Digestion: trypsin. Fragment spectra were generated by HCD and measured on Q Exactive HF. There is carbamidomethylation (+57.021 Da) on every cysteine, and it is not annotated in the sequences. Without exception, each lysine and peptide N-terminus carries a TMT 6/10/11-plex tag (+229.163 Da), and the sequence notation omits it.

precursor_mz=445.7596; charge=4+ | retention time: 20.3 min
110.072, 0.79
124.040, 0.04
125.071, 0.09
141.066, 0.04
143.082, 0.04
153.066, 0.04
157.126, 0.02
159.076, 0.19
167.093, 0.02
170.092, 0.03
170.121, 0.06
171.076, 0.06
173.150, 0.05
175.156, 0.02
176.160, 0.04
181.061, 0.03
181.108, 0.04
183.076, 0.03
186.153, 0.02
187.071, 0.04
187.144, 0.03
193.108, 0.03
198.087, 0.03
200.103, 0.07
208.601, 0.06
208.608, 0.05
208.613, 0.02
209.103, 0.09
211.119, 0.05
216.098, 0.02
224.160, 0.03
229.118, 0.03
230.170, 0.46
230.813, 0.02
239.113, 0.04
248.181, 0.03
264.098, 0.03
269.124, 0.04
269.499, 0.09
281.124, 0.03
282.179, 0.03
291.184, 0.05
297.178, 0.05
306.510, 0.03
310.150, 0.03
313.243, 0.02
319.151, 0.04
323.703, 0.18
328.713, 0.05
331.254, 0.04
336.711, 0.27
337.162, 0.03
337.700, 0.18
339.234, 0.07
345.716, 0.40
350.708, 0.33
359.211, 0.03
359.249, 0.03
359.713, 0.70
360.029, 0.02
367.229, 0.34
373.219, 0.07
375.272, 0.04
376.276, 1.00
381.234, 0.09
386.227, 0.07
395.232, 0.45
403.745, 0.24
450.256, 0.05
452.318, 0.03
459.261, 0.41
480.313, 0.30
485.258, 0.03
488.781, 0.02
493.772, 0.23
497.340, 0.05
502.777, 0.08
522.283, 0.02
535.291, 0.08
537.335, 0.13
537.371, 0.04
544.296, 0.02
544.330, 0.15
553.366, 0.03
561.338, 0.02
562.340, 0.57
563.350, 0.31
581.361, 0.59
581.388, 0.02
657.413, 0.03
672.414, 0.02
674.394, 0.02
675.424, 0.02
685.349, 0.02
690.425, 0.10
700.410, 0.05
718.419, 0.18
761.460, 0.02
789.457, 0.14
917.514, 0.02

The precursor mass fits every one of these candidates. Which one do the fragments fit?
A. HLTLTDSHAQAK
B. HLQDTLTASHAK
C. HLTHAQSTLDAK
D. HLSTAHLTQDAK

Best fit: C
The number of matched b and y ions is 7 for A, 4 for B, 16 for C and 5 for D.

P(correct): 0.99
Peak identities: imm(H) 110.072, internal DA-28 159.076, internal HA-28 181.108, internal DA 187.071, internal QS-18 198.087, internal AQ 200.103, internal HA 209.103, internal TH-28 211.119, internal QS 216.098, y2(2+) 224.160, internal LD 229.118, tag ion 230.170, internal TH 239.113, b3-18(2+) 282.179, b3(2+) 291.184, b6(3+) 306.510, internal THA 310.150, internal HAQ 337.162, a1 339.234, b4-18(2+) 350.708, y1-17 359.249, b4(2+) 359.713, b1 367.229, y1 376.276, b5-18(2+) 386.227, b5(2+) 395.232, b6-18(2+) 450.256, a2 452.318, b6(2+) 459.261, b2 480.313, b7-18(2+) 493.772, b7(2+) 502.777, b8-18(2+) 544.296, y3-18 544.330, a3 553.366, y3 562.340, b3-18 563.350, b3 581.361, y4-18 657.413, y4 675.424, a4 690.425, b4-18 700.410, b4 718.419, a5 761.460, b5 789.457, b6 917.514